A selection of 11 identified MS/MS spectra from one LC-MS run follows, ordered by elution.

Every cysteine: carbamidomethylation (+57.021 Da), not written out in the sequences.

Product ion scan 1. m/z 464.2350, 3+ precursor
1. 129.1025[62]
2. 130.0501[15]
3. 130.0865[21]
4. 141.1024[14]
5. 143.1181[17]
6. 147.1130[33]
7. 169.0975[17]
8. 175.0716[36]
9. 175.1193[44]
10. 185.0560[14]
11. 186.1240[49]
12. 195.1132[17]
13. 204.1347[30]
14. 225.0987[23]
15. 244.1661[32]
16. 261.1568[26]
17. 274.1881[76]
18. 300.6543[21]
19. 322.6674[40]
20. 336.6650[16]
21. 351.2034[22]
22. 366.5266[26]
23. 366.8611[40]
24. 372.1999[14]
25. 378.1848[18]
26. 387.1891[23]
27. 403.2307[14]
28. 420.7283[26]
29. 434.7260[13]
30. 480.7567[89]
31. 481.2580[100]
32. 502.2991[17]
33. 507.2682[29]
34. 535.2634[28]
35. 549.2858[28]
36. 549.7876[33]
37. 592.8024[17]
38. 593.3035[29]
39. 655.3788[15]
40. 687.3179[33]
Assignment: TRNYHTLM[+15.9949]NPK
Chance of being right: 0.99
Calculated monoisotopic mass: 1389.6823 Da
Cleavages seen: 6 of 10
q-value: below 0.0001
Source protein: Major outer membrane protein (HMPREF0397_1003, D5RCR8)
Organism: Fusobacterium nucleatum
Neutral mass: 1389.683 Da
Residues the ladder does not order: T1-N3, L7-N9
Explained peaks:
- y1-18, 129.1025
- y1-17, 130.0865
- y1, 147.1130
- y2, 244.1661
- b5(2+), 336.6650
- b3, 372.1999
- b6-18(2+), 378.1848
- b6(2+), 387.1891
- b7-18(2+), 434.7260
- a4, 507.2682
- b4, 535.2634
- y6-64, 655.3788

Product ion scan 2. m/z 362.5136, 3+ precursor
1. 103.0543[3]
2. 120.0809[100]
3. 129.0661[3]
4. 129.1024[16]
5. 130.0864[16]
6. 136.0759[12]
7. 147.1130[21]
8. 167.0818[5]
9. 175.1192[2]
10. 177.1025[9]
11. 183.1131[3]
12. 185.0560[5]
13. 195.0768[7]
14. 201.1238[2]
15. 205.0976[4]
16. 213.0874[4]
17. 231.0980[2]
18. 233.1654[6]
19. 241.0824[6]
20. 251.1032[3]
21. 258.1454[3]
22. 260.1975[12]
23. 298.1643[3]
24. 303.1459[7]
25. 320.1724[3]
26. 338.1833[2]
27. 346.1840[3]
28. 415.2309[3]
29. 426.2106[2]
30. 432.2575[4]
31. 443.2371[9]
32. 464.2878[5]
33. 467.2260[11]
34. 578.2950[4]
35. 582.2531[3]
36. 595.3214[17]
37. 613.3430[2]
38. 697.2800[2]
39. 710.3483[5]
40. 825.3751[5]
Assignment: FLDDYREK
Chance of being right: 0.99
Calculated monoisotopic mass: 1084.5189 Da
Cleavages seen: 5 of 7
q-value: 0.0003
Source protein: Pyruvate, phosphate dikinase (ppdK, D5RDT8)
Organism: Fusobacterium nucleatum
Neutral mass: 1084.519 Da
Residues the ladder does not order: F1-L2, R6-E7
Explained peaks:
- imm. F, 120.0809
- y1-18, 129.1024
- y1-17, 130.0864
- imm. Y, 136.0759
- y1, 147.1130
- a2, 233.1654
- y2-18, 258.1454
- y4(2+), 298.1643
- internal YR, 320.1724
- y3-17, 415.2309
- y3, 432.2575
- y4-17, 578.2950
- y4, 595.3214
- y5, 710.3483
- y6, 825.3751

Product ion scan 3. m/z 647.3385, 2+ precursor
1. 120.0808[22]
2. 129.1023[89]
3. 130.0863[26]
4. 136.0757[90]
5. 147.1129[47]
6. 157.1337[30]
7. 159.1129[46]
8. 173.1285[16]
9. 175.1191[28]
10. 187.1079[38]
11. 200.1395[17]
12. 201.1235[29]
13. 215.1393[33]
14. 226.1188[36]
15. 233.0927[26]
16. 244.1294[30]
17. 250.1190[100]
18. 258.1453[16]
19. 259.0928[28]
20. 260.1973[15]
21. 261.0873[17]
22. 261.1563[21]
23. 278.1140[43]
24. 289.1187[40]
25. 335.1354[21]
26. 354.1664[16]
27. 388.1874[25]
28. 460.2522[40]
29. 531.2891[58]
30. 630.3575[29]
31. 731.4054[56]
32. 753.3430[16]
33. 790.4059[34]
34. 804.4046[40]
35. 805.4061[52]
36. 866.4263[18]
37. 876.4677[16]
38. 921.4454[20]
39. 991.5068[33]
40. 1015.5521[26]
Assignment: ALDKLEEAYNK
Chance of being right: 0.90
Calculated monoisotopic mass: 1292.6612 Da
Cleavages seen: 4 of 10
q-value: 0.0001
Source protein: Tryptophan synthase beta chain (trpB, Q8RGH8)
Organism: Fusobacterium nucleatum
Neutral mass: 1292.662 Da
Residues the ladder does not order: A1-K4, E6-Y9
Explained peaks:
- y1-18, 129.1023
- y1-17, 130.0863
- imm. Y, 136.0757
- y1, 147.1129
- a2, 157.1337
- y2-17, 244.1294
- y2, 261.1563
- y6, 753.3430
- y7, 866.4263
Apparently also in the isolation window: NYGNITVAGGAQK/2 at m/z 646.83, with b2 278.1140, b3 335.1354, y5 460.2522, y6 531.2891, y7 630.3575, y8 731.4054, y11 1015.5521

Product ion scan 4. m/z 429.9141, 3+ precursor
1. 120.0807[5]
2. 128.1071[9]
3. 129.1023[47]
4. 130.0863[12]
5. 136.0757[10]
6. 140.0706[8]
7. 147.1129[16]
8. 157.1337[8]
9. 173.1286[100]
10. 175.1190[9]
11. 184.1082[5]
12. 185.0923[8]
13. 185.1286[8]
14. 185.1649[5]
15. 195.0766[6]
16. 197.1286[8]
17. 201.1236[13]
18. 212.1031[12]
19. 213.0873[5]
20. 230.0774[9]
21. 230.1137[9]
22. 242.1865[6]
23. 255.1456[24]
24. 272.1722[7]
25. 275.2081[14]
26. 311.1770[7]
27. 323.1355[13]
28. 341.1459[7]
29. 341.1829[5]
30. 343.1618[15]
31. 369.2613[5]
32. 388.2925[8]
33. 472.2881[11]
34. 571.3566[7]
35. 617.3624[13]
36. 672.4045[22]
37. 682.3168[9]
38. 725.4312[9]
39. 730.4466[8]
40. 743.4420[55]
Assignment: SIQTQINDLKK
Chance of being right: 0.99
Calculated monoisotopic mass: 1286.7194 Da
Cleavages seen: 6 of 10
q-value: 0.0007
Source protein: Fructose-1,6-bisphosphatase class 3 (fbp, Q8RFB5)
Organism: Fusobacterium nucleatum
Neutral mass: 1286.720 Da
Residues the ladder does not order: S1-I2, Q3-Q5, N7-D8
Explained peaks:
- y1-18, 129.1023
- y1-17, 130.0863
- y1, 147.1129
- a2, 173.1286
- b2, 201.1236
- y2, 275.2081
- internal IND, 343.1618
- y3, 388.2925
- y5, 617.3624
- y6, 730.4466

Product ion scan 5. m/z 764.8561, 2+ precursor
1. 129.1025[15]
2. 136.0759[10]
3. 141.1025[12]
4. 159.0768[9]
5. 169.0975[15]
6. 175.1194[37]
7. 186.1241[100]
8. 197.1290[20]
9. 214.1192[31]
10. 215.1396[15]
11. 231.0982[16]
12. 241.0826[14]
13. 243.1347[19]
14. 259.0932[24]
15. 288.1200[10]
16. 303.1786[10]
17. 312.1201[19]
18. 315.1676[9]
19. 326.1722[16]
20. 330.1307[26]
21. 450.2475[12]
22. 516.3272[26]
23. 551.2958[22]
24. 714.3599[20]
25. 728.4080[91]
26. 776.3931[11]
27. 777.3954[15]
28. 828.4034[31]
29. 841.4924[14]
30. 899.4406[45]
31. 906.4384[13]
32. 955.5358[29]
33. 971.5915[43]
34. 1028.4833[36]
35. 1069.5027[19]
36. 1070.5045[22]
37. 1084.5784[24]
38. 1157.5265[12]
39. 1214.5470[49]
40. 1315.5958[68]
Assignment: NVTGEEANYTFQR
Chance of being right: 0.99
Calculated monoisotopic mass: 1527.6954 Da
Cleavages seen: 11 of 12
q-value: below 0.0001
Source protein: Aspartate--tRNA ligase (aspS, D5RAA0)
Organism: Fusobacterium nucleatum
Neutral mass: 1527.698 Da
Residues the ladder does not order: N1-V2
Explained peaks:
- imm. Y, 136.0759
- internal TG, 159.0768
- y1, 175.1194
- a2, 186.1241
- b2, 214.1192
- internal EE-28, 231.0982
- internal EE-18, 241.0826
- internal EE, 259.0932
- internal TGE, 288.1200
- y2, 303.1786
- internal EEA-18, 312.1201
- b3, 315.1676
- internal EEA, 330.1307
- y3, 450.2475
- y4, 551.2958
- y5, 714.3599
- y6, 828.4034
- y7, 899.4406
- y8, 1028.4833
- y9, 1157.5265
- y10, 1214.5470
- y11, 1315.5958

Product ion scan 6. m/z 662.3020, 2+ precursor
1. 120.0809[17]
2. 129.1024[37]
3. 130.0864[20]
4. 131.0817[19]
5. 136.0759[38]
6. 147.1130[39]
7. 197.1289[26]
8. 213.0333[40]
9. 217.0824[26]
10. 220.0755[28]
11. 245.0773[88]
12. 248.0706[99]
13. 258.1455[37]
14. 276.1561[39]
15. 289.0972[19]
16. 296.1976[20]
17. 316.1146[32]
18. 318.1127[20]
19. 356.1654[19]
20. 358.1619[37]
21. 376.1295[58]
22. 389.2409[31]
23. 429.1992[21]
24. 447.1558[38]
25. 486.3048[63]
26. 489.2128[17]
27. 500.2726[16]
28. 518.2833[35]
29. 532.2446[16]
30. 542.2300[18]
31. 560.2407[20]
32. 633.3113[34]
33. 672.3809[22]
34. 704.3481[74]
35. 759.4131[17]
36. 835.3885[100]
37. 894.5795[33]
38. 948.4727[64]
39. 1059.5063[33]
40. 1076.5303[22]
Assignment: SCQLMADEIEK
Chance of being right: 0.99
Calculated monoisotopic mass: 1322.5846 Da
Cleavages seen: 9 of 10
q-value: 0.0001
Source protein: V-type ATP synthase subunit D (atpD, Q8RI80)
Organism: Fusobacterium nucleatum
Neutral mass: 1322.589 Da
Residues the ladder does not order: S1-C2
Explained peaks:
- y1-18, 129.1024
- y1-17, 130.0864
- y1, 147.1130
- internal DE-28, 217.0824
- a2, 220.0755
- internal DE, 245.0773
- b2, 248.0706
- y2-18, 258.1455
- y2, 276.1561
- internal CQ, 289.0972
- internal ADE, 316.1146
- internal MAD, 318.1127
- internal DEI, 358.1619
- b3, 376.1295
- y3, 389.2409
- internal ADEI, 429.1992
- internal MADE, 447.1558
- b4, 489.2128
- y4-18, 500.2726
- y4, 518.2833
- y5, 633.3113
- y6, 704.3481
- y7, 835.3885
- y8, 948.4727
- y9-17, 1059.5063
- y9, 1076.5303

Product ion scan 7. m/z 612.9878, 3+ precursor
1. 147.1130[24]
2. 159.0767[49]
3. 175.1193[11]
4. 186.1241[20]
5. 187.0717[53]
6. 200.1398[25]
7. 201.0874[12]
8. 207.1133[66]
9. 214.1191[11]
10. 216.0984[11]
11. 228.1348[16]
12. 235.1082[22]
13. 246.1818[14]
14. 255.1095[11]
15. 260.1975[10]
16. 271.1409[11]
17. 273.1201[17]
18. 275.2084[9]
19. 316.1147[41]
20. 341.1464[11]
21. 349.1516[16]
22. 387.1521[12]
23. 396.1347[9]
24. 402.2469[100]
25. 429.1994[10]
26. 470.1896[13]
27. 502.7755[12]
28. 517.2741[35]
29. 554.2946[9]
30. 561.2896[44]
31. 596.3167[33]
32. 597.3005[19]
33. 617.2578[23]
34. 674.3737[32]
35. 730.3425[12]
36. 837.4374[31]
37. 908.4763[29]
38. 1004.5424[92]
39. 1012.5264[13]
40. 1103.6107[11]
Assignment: AYNLGSQVPNEEFIKK
Chance of being right: 0.90
Calculated monoisotopic mass: 1835.9418 Da
Cleavages seen: 6 of 15
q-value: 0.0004
Source protein: Lysine 5,6-aminomutase beta subunit (FN1862, Q8RHX8)
Organism: Fusobacterium nucleatum
Neutral mass: 1835.942 Da
Residues the ladder does not order: A1-Y2, L4-Q7, P9-I14
Explained peaks:
- y1, 147.1130
- a2, 207.1133
- b2, 235.1082
- internal GSQ-18, 255.1095
- internal GSQ, 273.1201
- y2, 275.2084
- internal PNE, 341.1464
- b3, 349.1516
- internal PNEE, 470.1896
- y8(2+), 502.7755
- internal PNEEF, 617.2578
- internal PNEEFI, 730.3425
- y8, 1004.5424
- y9, 1103.6107
Apparently also in the isolation window: DAEAYLGEEVK/2 at m/z 612.29, with b2 187.0717, y2 246.1818, b3 316.1147, b4 387.1521, y5 561.2896, y6 674.3737, y7 837.4374, y8 908.4763

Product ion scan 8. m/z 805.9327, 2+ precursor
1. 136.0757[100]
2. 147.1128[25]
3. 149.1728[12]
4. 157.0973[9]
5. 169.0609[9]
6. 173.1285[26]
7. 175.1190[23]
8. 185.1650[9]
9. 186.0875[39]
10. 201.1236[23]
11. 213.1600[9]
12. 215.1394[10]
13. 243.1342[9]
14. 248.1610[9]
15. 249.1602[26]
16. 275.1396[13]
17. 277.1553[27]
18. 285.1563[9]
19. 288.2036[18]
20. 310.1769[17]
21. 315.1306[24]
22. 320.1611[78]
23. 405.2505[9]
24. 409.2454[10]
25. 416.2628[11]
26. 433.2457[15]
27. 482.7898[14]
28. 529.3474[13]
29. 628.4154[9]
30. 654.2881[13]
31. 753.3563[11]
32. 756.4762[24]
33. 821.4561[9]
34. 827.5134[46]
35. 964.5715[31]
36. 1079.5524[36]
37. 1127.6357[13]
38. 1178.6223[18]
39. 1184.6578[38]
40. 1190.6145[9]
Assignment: GVYLVGNSAQNVVYK
Chance of being right: 0.99
Calculated monoisotopic mass: 1609.8464 Da
Cleavages seen: 8 of 14
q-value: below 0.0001
Source protein: Autotransporter beta-domain protein (HMPREF0397_0488, D5RBA3)
Organism: Fusobacterium nucleatum
Neutral mass: 1609.851 Da
Residues the ladder does not order: G1-V2, G6-S8, A9-V12
Explained peaks:
- imm. Y, 136.0757
- y1, 147.1128
- b2, 157.0973
- y2, 310.1769
- b3, 320.1611
- a4, 405.2505
- y3, 409.2454
- b4, 433.2457
- y7, 821.4561
- y10, 1079.5524
- y11, 1178.6223
Apparently also in the isolation window: ANELGYHAQVILAGR/2 at m/z 806.44, with y1 175.1190, b2 186.0875, b3 315.1306, y4 416.2628, y5 529.3474, y6 628.4154, y7 756.4762, y8 827.5134, y9 964.5715, y10 1127.6357, y11 1184.6578

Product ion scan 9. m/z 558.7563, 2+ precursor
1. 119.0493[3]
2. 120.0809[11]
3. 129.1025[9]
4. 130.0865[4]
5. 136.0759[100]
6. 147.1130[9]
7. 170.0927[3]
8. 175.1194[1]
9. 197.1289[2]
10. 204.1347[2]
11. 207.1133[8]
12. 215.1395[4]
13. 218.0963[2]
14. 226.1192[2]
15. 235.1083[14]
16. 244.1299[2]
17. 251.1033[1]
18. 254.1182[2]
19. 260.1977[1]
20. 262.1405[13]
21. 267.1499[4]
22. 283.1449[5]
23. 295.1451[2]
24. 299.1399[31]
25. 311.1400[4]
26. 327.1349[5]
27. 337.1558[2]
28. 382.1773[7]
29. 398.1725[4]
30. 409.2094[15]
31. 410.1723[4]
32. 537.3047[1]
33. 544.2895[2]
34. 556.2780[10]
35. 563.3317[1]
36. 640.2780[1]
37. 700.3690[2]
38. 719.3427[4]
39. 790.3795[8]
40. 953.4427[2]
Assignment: YYAYFFDK
Chance of being right: 0.99
Calculated monoisotopic mass: 1115.4964 Da
Cleavages seen: 7 of 7
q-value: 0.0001
Source protein: Ribonuclease H1 N-terminal domain-containing protein (HMPREF0397_0074, D5RA39)
Organism: Fusobacterium nucleatum
Neutral mass: 1115.498 Da
Residues the ladder does not order: none
Explained peaks:
- imm. F, 120.0809
- y1-18, 129.1025
- y1-17, 130.0865
- imm. Y, 136.0759
- y1, 147.1130
- internal YA-28, 207.1133
- internal YA, 235.1083
- y2-18, 244.1299
- y2, 262.1405
- internal FF-28, 267.1499
- internal YF-28, 283.1449
- internal FF, 295.1451
- a2, 299.1399
- internal YF, 311.1400
- b2, 327.1349
- internal AYF, 382.1773
- b3, 398.1725
- y3, 409.2094
- internal FFD, 410.1723
- y4, 556.2780
- y5, 719.3427
- y6, 790.3795
- y7, 953.4427

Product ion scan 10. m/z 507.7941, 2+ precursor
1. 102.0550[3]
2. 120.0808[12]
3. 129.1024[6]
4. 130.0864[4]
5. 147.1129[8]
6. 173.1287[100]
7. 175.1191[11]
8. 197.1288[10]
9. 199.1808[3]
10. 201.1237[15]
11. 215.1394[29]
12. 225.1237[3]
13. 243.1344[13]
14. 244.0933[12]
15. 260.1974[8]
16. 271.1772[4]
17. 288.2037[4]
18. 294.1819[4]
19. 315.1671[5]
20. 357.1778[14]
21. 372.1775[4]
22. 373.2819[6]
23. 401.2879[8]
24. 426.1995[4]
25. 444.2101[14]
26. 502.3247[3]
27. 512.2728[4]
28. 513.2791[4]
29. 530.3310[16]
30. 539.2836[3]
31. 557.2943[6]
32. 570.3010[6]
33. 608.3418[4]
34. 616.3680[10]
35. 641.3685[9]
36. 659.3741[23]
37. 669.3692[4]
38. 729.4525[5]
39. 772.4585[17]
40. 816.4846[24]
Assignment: ELLEELIR
Chance of being right: 0.99
Calculated monoisotopic mass: 1013.5757 Da
Cleavages seen: 6 of 7
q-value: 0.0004
Source protein: Ethanolamine utilization protein EutQ (eutQ, D5RF27)
Organism: Fusobacterium nucleatum
Neutral mass: 1013.574 Da
Residues the ladder does not order: E1-L2
Explained peaks:
- a1, 102.0550
- y1, 175.1191
- a2, 215.1394
- b2-18, 225.1237
- b2, 243.1344
- y2-17, 271.1772
- y2, 288.2037
- internal LEE, 372.1775
- y3, 401.2879
- y4, 530.3310
- y5-18, 641.3685
- y5, 659.3741
- y6, 772.4585

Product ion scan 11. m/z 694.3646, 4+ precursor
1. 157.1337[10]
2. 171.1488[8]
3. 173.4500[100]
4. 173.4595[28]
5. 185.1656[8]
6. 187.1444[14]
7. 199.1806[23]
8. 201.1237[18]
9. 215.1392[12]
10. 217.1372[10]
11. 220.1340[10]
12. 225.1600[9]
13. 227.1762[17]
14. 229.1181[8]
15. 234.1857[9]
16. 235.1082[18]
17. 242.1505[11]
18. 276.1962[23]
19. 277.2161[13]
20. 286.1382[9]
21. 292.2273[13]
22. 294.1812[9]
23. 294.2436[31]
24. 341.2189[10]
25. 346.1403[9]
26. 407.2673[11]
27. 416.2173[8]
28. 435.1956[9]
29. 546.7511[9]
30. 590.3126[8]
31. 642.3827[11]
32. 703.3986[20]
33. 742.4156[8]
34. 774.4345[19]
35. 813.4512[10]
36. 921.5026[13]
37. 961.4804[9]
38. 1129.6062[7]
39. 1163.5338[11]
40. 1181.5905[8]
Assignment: LISSQIFEEMIATIQEQATSFLFK
Chance of being right: 0.90
Calculated monoisotopic mass: 2773.4248 Da
Cleavages seen: 6 of 23
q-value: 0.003
Source protein: Protein translocase subunit SecA (secA, Q8RI93)
Organism: Fusobacterium nucleatum
Neutral mass: 2773.429 Da
Residues the ladder does not order: S3-I6, F7-Q17, T19-F21, F23-K24
Explained peaks:
- a2, 199.1806
- b2, 227.1762
- y2, 294.1812
- y3, 407.2673
- b6, 642.3827
- y6, 742.4156
- y7, 813.4512
- y10-17, 1181.5905

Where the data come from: organism=Fusobacterium nucleatum subsp. nucleatum ATCC 23726. Conditions of this sample: strain: ATCC 23726; material: cells; genome: NZ_CP028109.1. Enzymatic digestion was performed using trypsin. The peptide ions were fragmented by HCD; the mass spectrometer was Orbitrap Fusion.